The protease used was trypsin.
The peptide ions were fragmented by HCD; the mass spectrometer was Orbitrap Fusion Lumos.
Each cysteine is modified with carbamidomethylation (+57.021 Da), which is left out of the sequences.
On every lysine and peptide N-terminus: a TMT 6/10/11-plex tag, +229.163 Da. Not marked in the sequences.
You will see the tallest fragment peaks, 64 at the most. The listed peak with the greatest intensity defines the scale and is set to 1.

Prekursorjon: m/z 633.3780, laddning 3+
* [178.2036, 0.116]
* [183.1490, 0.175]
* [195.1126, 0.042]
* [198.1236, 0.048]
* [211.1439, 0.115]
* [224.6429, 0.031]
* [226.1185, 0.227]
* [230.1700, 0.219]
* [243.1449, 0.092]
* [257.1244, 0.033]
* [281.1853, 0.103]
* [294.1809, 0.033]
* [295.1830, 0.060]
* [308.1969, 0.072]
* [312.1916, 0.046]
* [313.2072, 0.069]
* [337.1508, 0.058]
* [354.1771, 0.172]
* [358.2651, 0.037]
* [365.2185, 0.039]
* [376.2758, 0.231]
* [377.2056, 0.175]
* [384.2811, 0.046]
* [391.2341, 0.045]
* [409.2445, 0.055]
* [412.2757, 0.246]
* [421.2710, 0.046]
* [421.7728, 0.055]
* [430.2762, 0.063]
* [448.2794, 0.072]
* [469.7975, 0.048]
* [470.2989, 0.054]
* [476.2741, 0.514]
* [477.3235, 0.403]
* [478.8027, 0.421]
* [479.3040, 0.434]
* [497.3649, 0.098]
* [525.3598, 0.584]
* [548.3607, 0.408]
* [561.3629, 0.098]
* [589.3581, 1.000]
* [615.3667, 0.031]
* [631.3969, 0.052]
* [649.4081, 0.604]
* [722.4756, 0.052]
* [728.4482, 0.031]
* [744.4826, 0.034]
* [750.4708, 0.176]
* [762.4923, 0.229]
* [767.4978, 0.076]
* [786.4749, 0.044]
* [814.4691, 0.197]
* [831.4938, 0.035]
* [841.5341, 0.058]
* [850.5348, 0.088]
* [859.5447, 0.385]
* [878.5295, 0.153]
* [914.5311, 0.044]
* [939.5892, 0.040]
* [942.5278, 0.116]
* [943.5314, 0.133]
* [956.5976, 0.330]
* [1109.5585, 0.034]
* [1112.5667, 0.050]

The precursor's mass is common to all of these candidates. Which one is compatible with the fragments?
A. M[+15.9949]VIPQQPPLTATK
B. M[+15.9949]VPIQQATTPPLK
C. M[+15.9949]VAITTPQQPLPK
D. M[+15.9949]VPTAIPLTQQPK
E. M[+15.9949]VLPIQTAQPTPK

Option A: M[+15.9949]VIPQQPPLTATK.

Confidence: firm, 99%
Annotation:
internal IP-28	183.1490
internal PP	195.1126
internal PQ-28	198.1236
internal IP	211.1439
internal PQ	226.1185
tag ion	230.1700
internal QQ	257.1244
internal PLT-18	294.1809
internal PPL	308.1969
internal PLT	312.1916
internal PQQ	354.1771
y1-18	358.2651
y1	376.2758
b1	377.2056
internal PPLT	409.2445
b2-64	412.2757
y6-18^2	421.2710
y6^2	430.2762
a2	448.2794
y7-18^2	469.7975
y7-18^2 M+1	470.2989
b2	476.2741
y2	477.3235
y7^2	478.8027
y7^2 M+1	479.3040
b3-64	525.3598
y3	548.3607
a3	561.3629
b3	589.3581
y4-18	631.3969
y4	649.4081
y5-18	744.4826
b5-64	750.4708
y5	762.4923
a5	786.4749
b5	814.4691
y6-18	841.5341
y6	859.5447
b6-64	878.5295
a6	914.5311
b6	942.5278
b6 M+1	943.5314
y7	956.5976